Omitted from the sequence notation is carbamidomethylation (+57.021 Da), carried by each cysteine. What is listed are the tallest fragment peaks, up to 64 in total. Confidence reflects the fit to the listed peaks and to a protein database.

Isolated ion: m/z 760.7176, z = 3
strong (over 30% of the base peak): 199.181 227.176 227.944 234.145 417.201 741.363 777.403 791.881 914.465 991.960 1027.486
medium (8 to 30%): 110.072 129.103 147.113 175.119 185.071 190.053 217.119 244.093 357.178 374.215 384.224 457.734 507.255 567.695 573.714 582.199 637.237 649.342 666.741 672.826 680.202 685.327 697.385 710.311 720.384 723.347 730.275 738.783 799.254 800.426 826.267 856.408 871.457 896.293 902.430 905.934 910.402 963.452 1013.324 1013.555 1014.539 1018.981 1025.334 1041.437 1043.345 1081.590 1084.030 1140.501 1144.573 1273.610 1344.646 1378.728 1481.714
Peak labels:
| m/z | ion |
|---|---|
| 110.072 | Imm-H |
| 175.119 | y_1 |
| 199.181 | a_2 |
| 227.176 | b_2 |
| 244.093 | int AGD |
| 357.178 | int LAGD |
| 374.215 | y_3 |
| 457.734 | y_8^2 |
| 649.342 | y_5 |
| 672.826 | y_12^2 |
| 685.327 | y_19^3 |
| 720.384 | y_6 |
| 741.363 | y_13^2 |
| 777.403 | y_7 |
| 791.881 | y_14^2 |
| 856.408 | y_15^2 |
| 905.934 | y_16^2 |
| 914.465 | y_8 |
| 963.452 | y_17^2 |
| 991.960 | y_18^2 |
| 1018.981 | y_19-17^2 |
| 1027.486 | y_19^2 |
| 1084.030 | y_20^2 |
| 1144.573 | y_10 |
| 1273.610 | y_11 |
| 1344.646 | y_12 |
| 1481.714 | y_13 |
Peptide: ILAGDVETHAEMVHGAFQAQR
Estimated probability: 0.90
Lower-ranked matches: nothing close
PTMs: none | Chemical formula: C98H154N30O31S | Calculated mass: 2279.1117 Da | Explained intensity: 59% | Bonds covered: 17 of 20 | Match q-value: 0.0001 | Residues the ladder does not order: M12-V13, F17-Q18, A19-Q20

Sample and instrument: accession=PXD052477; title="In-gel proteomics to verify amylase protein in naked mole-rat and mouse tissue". The study's record names Mus musculus and Heterocephalus glaber. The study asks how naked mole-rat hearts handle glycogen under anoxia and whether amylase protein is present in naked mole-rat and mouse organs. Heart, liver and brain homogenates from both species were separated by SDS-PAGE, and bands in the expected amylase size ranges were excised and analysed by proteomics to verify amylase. Sample conditions: extract: in-gel tryptic digest. The protease here was trypsin. Precursors were fragmented using HCD; instrument: Orbitrap Exploris 480.